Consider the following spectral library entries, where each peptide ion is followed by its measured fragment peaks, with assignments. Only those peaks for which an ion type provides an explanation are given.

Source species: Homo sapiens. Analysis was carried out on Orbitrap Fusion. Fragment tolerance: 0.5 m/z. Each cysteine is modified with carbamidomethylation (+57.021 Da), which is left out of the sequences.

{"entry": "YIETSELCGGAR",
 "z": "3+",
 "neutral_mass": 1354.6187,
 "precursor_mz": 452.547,
 "peak_list": [
  {"mz": 136.10, "relInt": 33.9, "annotation": "Imm-Y"},
  {"mz": 158.15, "relInt": 8.5, "annotation": "y1-NH3"},
  {"mz": 175.20, "relInt": 15.7, "annotation": "y1"},
  {"mz": 229.21, "relInt": 5.0, "annotation": "y2-NH3"},
  {"mz": 246.19, "relInt": 6.0, "annotation": "y2"},
  {"mz": 249.20, "relInt": 37.5, "annotation": "a2"},
  {"mz": 277.19, "relInt": 18.0, "annotation": "b2"},
  {"mz": 303.25, "relInt": 13.9, "annotation": "y3"},
  {"mz": 343.22, "relInt": 7.9, "annotation": "y4-NH3"},
  {"mz": 360.26, "relInt": 100.0, "annotation": "y4"},
  {"mz": 361.20, "relInt": 19.0, "annotation": "y4 isotope"},
  {"mz": 406.24, "relInt": 9.1, "annotation": "b3"},
  {"mz": 503.20, "relInt": 11.3, "annotation": "y5-NH3"},
  {"mz": 520.27, "relInt": 96.5, "annotation": "y5"},
  {"mz": 521.25, "relInt": 26.3, "annotation": "y5 isotope"},
  {"mz": 576.26, "relInt": 6.4, "annotation": "b5-H2O"},
  {"mz": 633.32, "relInt": 17.9, "annotation": "y6"},
  {"mz": 634.29, "relInt": 5.7, "annotation": "y6 isotope"},
  {"mz": 705.33, "relInt": 7.3, "annotation": "b6-H2O"}
]}
Reliability: confident